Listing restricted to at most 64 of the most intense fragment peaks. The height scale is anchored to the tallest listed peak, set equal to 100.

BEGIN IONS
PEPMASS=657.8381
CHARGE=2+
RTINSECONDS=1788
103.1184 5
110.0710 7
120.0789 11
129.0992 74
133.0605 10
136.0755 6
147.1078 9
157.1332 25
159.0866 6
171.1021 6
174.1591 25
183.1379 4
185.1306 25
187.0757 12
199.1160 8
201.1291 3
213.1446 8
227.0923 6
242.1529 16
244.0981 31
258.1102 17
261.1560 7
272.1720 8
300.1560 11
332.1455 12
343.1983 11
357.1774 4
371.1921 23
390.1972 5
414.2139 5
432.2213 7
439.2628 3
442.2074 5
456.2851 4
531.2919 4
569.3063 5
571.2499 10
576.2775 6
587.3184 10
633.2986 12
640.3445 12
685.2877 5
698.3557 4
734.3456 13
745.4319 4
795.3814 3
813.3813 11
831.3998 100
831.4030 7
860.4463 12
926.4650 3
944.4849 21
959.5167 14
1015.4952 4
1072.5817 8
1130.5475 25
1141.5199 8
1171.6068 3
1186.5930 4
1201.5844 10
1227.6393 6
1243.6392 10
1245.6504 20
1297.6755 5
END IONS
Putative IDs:
* LAGELPTGWENK (confident, 99%)
Modified residues: none
Formula: C59H91N15O19
Error: +0.1 ppm
Matched intensity: 46%
Bond coverage: 10 of 11
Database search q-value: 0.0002
Neutral mass: 1313.662 Da
Order not fixed by the main ion series: N11-K12
Peak labels: y2 +NK (261.16); y3 +E (390.20); y4 +W (576.28); y5 +G (633.30); y6 +T (734.35); y7 +P (831.40); y8 +L (944.48); y10 +GE (1130.55); y11 +A (1201.58); b2 +LA (185.13); b3 +G (242.15); b4 +E (371.19); y7-H2O (813.38); y8-H2O (926.47); a2 (157.13); a4 (343.20); int(AGE) (258.11); int(GEL) (300.16); int(PTGW) (442.21); int(PTGWE) (571.25)

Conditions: Protein digestion was performed with trypsin.